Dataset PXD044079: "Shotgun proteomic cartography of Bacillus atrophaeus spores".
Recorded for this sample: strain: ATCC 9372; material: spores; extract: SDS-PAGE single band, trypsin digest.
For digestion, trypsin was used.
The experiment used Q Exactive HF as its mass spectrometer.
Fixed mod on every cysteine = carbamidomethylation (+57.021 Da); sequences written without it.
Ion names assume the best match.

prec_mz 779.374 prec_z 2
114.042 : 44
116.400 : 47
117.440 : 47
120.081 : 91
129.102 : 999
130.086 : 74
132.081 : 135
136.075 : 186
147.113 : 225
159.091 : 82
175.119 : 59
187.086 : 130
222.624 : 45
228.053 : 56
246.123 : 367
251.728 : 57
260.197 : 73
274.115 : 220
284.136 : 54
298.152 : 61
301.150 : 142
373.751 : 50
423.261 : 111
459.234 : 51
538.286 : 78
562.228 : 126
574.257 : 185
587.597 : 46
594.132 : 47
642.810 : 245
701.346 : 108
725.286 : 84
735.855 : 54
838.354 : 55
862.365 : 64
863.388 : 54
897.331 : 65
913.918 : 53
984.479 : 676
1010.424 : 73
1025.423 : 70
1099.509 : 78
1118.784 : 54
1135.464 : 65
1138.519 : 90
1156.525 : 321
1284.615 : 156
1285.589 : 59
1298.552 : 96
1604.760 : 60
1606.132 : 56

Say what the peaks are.
y1-H2O = 129.102, y7 = 984.479, a2 = 246.123, y9 = 1156.525, y10²⁺ = 642.810, y1 = 147.113, b2 = 274.115, Y immonium = 136.075, b5 = 574.257, y10 = 1284.615, internal KGD = 301.150, internal DPWY = 562.228, y3 = 423.261, y5 = 701.346, b10 = 1298.552, y9-H2O = 1138.519, internal PWYDY = 725.286, W immonium = 159.091, y8 = 1099.509, y4 = 538.286, y1-NH3 = 130.086, y2 = 260.197, b9 = 1135.464, internal PW = 284.136, y11²⁺ = 735.855, b4 = 459.234

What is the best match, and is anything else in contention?
SWKGDPWYDYIK
Assignment confidence: very high
Other possibilities: none found

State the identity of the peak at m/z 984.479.
The peak at m/z 984.479 belongs to y7, i.e. the last 7 residues (PWYDYIK), charge 1+.

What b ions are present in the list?
b2, b4, b5, b9 and b10.

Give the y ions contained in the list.
y1, y2, y3, y4, y5, y7, y8, y9, y10 and y11.